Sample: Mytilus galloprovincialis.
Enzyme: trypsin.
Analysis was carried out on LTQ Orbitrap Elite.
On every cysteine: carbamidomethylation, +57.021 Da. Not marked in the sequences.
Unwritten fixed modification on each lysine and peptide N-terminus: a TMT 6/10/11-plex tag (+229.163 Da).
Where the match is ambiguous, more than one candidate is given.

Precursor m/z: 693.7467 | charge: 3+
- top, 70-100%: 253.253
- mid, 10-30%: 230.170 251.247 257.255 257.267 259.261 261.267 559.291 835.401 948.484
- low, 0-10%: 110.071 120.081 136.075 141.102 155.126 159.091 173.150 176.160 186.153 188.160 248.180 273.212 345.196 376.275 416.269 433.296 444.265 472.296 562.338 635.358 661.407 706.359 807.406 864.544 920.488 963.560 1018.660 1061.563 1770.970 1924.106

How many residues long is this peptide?
Its length is 12 residues.

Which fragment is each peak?
376.275 = y1, 433.296 = y2, 562.338 = y3, 661.407 = y4, 1018.660 = y5, 345.196 = b1, 444.265 = b2, 559.291 = b3, 706.359 = b4, 835.401 = b5, 948.484 = b6, 1061.563 = b7, 416.269 = a2, 807.406 = a5, 920.488 = a6, 120.081 = immonium F, 230.170 = cleaved tag

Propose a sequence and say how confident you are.
DVDFELIKVEGK [99%]

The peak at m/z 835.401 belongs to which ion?
The annotation at m/z 835.401 is b5, which stands for the first 5 residues (DVDFE), charge 1+.

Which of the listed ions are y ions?
y1, y2, y3, y4 and y5.